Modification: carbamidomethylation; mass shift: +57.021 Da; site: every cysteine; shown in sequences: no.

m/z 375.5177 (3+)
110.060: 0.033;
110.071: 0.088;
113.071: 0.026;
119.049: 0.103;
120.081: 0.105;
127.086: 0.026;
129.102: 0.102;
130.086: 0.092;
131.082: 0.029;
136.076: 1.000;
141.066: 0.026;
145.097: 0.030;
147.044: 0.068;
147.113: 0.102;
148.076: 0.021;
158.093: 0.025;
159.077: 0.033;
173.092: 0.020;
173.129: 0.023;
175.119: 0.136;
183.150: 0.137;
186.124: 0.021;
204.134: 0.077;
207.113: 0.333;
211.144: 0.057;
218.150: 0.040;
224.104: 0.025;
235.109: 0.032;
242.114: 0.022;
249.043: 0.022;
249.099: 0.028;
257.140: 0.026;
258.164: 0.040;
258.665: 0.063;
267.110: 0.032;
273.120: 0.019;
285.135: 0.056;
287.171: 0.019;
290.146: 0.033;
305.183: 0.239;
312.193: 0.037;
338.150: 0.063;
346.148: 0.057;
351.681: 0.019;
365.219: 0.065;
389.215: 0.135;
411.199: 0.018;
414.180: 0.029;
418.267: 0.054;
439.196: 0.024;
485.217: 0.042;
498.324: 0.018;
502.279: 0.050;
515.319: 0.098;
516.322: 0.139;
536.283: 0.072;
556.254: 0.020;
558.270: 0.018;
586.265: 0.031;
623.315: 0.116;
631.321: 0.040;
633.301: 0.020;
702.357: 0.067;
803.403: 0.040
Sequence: YGTTAEHFAK
Probability correct: 0.99
Alternative assignments: n/a
Monoisotopic mass: 1123.5298 Da
Precursor mass error: +1.3 ppm
Bond coverage: 7 of 9
Source protein: propanoyl-CoA C-acyltransferase (ltp1, O33332)
Taxon: Mycobacterium tuberculosis
Stretches of unproven order: Y1-T3
Peak annotations: 147.113 [y_1] | 218.150 [y_2] | 365.219 [y_3] | 502.279 [y_4] | 631.321 [y_5] | 702.357 [y_6] | 351.681 [y_6(2+)] | 803.403 [y_7] | 129.102 [y_1-18] | 130.086 [y_1-17] | 414.180 [internal-EHF] | 439.196 [internal-TAEH] | 485.217 [internal-AEHF] | 110.071 [H immonium] | 120.081 [F immonium] | 136.076 [Y immonium]

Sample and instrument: The sample originates from Mycobacterium tuberculosis H37Rv. Protein digestion was performed with trypsin. Instrument of acquisition: Orbitrap Eclipse.